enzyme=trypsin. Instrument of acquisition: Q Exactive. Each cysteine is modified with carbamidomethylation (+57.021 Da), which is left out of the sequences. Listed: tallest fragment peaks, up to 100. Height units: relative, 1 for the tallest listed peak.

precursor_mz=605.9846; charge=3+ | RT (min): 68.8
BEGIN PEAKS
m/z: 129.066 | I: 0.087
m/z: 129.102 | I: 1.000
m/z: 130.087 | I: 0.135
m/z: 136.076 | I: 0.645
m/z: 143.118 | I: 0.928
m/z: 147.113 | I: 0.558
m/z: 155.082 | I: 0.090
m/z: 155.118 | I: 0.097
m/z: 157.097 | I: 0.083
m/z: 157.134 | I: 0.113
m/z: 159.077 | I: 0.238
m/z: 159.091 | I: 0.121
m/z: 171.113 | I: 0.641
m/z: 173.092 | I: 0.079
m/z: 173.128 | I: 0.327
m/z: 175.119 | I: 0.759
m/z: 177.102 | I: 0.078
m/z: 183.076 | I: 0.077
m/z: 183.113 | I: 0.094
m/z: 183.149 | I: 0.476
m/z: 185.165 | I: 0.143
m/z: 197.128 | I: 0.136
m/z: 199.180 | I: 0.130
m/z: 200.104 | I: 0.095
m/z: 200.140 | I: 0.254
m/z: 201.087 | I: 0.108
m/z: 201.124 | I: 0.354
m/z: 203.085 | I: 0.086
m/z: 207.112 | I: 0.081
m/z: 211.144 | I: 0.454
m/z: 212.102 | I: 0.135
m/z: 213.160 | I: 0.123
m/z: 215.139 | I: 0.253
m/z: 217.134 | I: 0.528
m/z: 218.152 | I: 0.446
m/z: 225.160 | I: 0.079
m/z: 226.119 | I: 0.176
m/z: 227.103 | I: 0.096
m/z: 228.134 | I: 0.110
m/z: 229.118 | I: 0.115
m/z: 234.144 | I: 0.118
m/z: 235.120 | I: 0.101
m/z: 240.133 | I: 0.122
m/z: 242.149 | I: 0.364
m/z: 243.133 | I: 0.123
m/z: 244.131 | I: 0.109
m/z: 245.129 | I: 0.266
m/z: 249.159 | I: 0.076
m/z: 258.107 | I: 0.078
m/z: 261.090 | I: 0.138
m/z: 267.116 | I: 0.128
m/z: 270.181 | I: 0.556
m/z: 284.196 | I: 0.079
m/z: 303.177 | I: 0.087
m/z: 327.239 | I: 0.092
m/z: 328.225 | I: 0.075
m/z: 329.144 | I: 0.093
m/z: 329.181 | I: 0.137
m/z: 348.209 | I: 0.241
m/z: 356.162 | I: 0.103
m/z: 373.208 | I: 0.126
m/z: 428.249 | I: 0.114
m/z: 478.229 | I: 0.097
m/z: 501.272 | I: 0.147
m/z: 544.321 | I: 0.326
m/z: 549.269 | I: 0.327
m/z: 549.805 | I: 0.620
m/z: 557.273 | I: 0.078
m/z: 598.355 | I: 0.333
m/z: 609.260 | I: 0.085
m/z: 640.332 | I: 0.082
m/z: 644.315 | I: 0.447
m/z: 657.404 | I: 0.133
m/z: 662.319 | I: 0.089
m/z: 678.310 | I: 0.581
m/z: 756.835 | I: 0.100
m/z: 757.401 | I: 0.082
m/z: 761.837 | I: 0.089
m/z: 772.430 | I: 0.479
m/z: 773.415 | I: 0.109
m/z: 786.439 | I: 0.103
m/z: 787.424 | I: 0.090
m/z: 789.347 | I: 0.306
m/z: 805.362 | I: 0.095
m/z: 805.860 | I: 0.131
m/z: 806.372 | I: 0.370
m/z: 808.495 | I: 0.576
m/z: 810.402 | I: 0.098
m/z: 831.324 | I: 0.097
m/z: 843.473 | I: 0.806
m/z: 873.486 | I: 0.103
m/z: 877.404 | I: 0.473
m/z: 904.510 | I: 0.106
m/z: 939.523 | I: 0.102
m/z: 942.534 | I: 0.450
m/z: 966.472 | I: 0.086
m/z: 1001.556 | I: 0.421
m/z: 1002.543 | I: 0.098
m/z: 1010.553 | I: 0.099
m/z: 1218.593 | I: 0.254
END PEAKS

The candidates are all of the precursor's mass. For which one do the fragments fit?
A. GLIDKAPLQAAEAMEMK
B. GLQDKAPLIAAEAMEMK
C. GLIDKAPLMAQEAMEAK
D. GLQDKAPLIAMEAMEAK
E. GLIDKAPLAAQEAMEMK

C

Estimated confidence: secure
Fragment ions:
147.113,y1
218.152,y2
478.229,y4
549.269,y5
678.310,y6
806.372,y7
877.404,y8
1218.593,y11
171.113,b2
284.196,b3
598.355,b6
348.209,b7++
808.495,b8
939.523,b9
1010.553,b10
129.102,y1-H2O
130.087,y1-NH3
200.140,y2-H2O
201.124,y2-NH3
329.181,y3-H2O
789.347,y7-NH3
143.118,a2
329.144,int. AQE
428.249,int. IDKA
Likely also present: VGIVADLGALQR [z=2] - b2 157.097, y1 175.119, b3 270.181, y2 303.177, y5 544.321, y6 657.404, y7 772.430, y9 942.534